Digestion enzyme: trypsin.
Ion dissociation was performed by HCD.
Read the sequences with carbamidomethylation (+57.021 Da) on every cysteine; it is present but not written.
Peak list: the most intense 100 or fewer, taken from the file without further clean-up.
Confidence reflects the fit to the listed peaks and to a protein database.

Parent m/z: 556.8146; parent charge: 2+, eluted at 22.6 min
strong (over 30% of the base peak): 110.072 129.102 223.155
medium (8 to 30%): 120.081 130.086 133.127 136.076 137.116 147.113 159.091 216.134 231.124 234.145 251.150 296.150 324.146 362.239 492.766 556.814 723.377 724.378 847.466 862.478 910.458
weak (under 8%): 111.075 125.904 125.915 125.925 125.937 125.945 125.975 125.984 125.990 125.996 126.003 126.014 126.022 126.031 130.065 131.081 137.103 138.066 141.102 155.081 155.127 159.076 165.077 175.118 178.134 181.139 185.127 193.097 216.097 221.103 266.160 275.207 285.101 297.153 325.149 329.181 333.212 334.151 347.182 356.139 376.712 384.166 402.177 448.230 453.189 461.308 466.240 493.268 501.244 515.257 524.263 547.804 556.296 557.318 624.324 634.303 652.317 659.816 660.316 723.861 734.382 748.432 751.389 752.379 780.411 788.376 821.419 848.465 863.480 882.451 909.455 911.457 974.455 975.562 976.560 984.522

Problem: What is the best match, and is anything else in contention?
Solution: HINTWVSKK (99%)

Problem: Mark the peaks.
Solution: y1 at 147.11, y2 at 275.21, y3 at 362.24, y4 at 461.31, y6 at 748.43, y7 at 862.48, y8 at 975.56, b2 at 251.15, b4 at 466.24, b5 at 652.32, b6 at 751.39, y1-H2O at 129.10, y1-NH3 at 130.09, b3-H2O at 347.18, b4-H2O at 448.23, b5-H2O at 634.30, a2 at 223.16, a5 at 624.32, precursor-H2O++ at 547.80, precursor++ at 556.81, int. INT at 329.18, int. NTW-H2O at 384.17, int. NTW at 402.18, int. NTWV at 501.24, int. INTW at 515.26, immonium H at 110.07, immonium W at 159.09, immonium H M+1 at 111.08, precursor++ M+1 at 557.32, y7 M+1 at 863.48, y8 M+1 at 976.56

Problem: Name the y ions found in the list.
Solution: y1, y2, y3, y4, y6, y7 and y8.

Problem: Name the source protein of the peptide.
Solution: Serpin B9 (SERPINB9, P50453), residues 131 to 139.

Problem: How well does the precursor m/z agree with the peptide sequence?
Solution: The calculated m/z comes out at 556.8142, for an error of +0.7 ppm.